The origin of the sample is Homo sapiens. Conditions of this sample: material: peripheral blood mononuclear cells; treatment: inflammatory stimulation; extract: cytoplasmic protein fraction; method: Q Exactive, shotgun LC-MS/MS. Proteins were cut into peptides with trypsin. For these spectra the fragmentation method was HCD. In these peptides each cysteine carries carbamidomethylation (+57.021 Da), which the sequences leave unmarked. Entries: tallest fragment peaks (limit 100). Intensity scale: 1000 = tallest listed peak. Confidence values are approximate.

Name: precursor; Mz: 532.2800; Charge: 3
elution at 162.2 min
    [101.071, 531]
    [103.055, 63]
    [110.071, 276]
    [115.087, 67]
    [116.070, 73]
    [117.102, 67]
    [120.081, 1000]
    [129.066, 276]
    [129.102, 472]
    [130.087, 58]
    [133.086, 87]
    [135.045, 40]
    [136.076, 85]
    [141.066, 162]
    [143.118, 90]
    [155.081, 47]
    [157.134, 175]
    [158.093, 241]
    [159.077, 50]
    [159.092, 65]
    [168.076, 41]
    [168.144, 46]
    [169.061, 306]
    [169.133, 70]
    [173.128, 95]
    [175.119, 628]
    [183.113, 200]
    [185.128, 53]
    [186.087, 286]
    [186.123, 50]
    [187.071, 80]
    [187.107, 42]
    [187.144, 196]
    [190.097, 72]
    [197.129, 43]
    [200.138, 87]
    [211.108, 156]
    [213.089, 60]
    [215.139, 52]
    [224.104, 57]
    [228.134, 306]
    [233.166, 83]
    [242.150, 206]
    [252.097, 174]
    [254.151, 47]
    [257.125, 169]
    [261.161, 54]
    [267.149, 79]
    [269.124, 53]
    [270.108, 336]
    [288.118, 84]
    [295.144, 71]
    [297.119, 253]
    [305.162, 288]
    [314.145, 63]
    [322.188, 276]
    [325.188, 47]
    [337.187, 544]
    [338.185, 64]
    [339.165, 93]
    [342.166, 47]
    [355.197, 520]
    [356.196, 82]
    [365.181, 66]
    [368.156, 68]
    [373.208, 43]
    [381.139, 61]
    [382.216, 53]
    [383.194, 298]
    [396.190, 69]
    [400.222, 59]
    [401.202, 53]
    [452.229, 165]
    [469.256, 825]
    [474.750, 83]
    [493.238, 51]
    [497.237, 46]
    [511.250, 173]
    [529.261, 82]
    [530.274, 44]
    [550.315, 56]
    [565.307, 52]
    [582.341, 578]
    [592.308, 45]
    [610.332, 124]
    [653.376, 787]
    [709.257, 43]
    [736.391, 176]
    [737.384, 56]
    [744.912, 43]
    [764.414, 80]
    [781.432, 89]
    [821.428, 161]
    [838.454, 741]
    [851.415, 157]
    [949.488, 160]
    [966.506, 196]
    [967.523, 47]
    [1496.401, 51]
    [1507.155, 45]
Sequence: EGTIQVQGQALFFR with an M+1 precursor
ID confidence: 55%
Could also be: EGTIQVQ[+0.9840]GQALFFR, 30%; anything else, 15%
Peak labels for the leading candidate:
mz,ion
101.071,immonium Q
120.081,immonium F
157.134,AL-CO internal
158.093,y1-NH3
159.077,a2
169.061,b2-H2O
175.119,y1
185.128,AL internal
186.087,QG internal
187.071,b2
187.144,TI-CO internal
197.129,TI-H2O internal
200.138,QV-CO internal
215.139,TI internal
228.134,QV internal
233.166,LF-CO internal
242.150,IQ internal
257.125,GQA internal
261.161,LF internal
267.149,FF-CO internal
270.108,b3-H2O
288.118,b3
295.144,FF internal
305.162,y2-NH3
314.145,QGQ internal
322.188,y2
373.208,a4
383.194,b4-H2O
401.202,b4
452.229,y3-NH3
469.256,y3
511.250,b5-H2O
529.261,b5
565.307,y4-NH3
582.341,y4
653.376,y5
764.414,y6-NH3
781.432,y6
821.428,y7-NH3
838.454,y7
949.488,y8-NH3
966.506,y8